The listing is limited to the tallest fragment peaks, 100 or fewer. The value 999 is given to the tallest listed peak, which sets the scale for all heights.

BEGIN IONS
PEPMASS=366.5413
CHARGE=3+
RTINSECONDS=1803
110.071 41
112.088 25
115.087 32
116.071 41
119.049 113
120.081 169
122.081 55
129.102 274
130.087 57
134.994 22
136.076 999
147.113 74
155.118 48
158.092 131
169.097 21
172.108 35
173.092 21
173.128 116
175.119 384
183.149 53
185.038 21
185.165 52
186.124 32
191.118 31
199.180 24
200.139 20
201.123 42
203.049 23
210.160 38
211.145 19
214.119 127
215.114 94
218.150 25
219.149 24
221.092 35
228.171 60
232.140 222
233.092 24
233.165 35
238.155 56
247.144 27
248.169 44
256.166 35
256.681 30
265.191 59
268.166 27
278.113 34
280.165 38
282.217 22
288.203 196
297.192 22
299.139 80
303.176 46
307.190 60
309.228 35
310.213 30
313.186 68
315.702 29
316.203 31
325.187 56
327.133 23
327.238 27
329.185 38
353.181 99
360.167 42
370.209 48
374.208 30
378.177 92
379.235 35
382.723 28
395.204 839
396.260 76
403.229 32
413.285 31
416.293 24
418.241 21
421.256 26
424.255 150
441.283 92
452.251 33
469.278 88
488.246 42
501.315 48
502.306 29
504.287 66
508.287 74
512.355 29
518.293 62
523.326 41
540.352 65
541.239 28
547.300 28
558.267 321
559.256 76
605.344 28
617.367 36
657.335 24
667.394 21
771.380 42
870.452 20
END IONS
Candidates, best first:
1) VKVNVYYGR - 95%
Modified residues: none
Precursor mass error: -0.8 ppm
Share of listed intensity explained: 56%
Bond coverage: 7 of 8
Protein's organism: Homo sapiens
Observed mass: 1096.602 Da
Order taken from the database: V1-K2
Fragment ions:
- immonium Y, 136.076
- y3, 395.204
- y1, 175.119
- y4, 558.267
- y2, 232.140
- b4-NH3, 424.255
- y1-NH3, 158.092
- internal VN, 214.119
- y2-NH3, 215.114
- y3-NH3, 378.177
- b4, 441.283
- internal YY-CO, 299.139
- internal VNV, 313.186
- b5, 540.352
- b2, 228.171
- b3-H2O 2+, 155.118
- y6, 771.380
- b5-NH3, 523.326
- b2-H2O, 210.160
- b3-H2O, 309.228
- internal YG, 221.092
- internal VN-CO, 186.124
- a4, 413.285
- b3-NH3, 310.213
- a5, 512.355
- y4-NH3, 541.239
- b3, 327.238
- immonium R-NH3, 112.088
- y5, 657.335
- internal YY, 327.133
- y7, 870.452
- b2-NH3, 211.145

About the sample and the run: Sample species: Homo sapiens. Fragmentation | HCD.